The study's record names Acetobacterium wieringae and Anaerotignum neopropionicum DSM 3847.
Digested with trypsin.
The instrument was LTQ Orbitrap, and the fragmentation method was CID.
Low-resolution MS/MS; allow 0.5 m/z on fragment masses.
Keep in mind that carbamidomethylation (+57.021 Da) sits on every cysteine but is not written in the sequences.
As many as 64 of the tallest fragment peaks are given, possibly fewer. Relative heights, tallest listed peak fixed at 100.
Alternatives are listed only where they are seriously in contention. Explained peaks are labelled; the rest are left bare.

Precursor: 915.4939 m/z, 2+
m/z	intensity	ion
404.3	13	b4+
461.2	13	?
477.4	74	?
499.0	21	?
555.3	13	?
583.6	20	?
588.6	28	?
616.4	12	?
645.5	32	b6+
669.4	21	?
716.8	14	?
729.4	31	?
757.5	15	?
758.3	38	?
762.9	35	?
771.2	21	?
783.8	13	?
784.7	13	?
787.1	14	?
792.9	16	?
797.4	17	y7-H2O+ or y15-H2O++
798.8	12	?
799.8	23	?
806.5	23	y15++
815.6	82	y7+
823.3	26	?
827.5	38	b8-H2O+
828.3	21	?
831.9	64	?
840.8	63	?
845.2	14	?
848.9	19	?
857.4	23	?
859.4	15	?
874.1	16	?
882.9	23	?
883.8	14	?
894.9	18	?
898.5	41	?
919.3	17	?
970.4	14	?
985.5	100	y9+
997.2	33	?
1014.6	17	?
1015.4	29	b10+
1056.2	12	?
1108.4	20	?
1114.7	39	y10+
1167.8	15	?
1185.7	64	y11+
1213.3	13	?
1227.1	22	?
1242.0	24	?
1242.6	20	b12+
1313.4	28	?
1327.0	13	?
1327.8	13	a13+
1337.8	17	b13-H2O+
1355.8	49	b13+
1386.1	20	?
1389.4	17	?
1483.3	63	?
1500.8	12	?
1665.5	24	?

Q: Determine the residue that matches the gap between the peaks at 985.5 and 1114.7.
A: Here the gap is 129.2, a match for glutamate (E) with its residue mass of 129.0.

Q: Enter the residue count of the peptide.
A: Length: 17 residues.

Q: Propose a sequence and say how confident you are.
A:
  AFQGLQAEGINLLQEAK | 99%

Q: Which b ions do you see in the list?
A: b4, b6, b10, b12 and b13.